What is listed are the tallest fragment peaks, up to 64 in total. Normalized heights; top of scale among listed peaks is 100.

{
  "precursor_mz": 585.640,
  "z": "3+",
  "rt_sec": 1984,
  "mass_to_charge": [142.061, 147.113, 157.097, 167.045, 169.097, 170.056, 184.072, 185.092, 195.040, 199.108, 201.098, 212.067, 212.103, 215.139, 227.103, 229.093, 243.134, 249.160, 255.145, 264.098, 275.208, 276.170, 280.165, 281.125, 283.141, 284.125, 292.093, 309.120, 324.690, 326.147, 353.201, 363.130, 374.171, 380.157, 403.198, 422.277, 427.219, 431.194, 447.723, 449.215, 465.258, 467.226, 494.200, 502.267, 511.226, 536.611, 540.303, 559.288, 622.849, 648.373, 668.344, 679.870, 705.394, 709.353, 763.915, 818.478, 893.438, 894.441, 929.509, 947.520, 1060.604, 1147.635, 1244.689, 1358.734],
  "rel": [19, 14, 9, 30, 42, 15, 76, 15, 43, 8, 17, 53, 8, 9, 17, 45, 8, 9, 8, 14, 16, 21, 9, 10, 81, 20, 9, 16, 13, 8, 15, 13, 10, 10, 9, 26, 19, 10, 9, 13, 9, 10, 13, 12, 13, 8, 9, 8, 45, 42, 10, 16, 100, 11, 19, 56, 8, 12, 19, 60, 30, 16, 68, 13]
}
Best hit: NNPANPSIELGPEFKK
Probability: 99%
Share of listed intensity explained: 76%
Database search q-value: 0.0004
From protein: UTP--glucose-1-phosphate uridylyltransferase (BVRB_4g096640, A0A0J8BDJ4)
Position in protein: 394-409
Species: Beta vulgaris
Order not fixed by the main ion series: P12-E13
Interpreted peaks:
147.113  y1
157.097  int PS-CO
169.097  int PA
185.092  int PS
199.108  int PE-CO
201.098  a2
212.067  b2-NH3
212.103  int NP
215.139  int IE-CO
227.103  int PE
229.093  b2
243.134  int IE
275.208  y2
276.170  int FK
283.141  int NPA
284.125  int GPE
309.120  b3-NH3
324.690  y5++
326.147  b3
353.201  y6++
374.171  int PEF
380.157  b4-NH3
422.277  y3
427.219  int PSIE
431.194  int GPEF
465.258  y8-H2O++
467.226  int PANPS
494.200  b5-NH3
502.267  int PEFK
511.226  b5
540.303  int PSIEL
622.849  y11++
648.373  y5
679.870  y12++
705.394  y6
763.915  y14++
818.478  y7
929.509  y8-H2O
947.520  y8
1060.604  y9
1147.635  y10
1244.689  y11
1358.734  y12

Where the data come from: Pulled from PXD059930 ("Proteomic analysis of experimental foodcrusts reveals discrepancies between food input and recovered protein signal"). Salmon, beef fat and beetroot were mixed in 20% steps (21 mixtures), cooked repeatedly in ceramic vessels and the charred foodcrust was sampled after the 1st, 5th and 9th cooking and after 52 days of burial. Proteomics tested how well the recovered proteins reflect the food input. This deposit holds a few food reference runs and a foodcrust run. Digest: trypsin. Spectra from Orbitrap Fusion, fragmentation method HCD.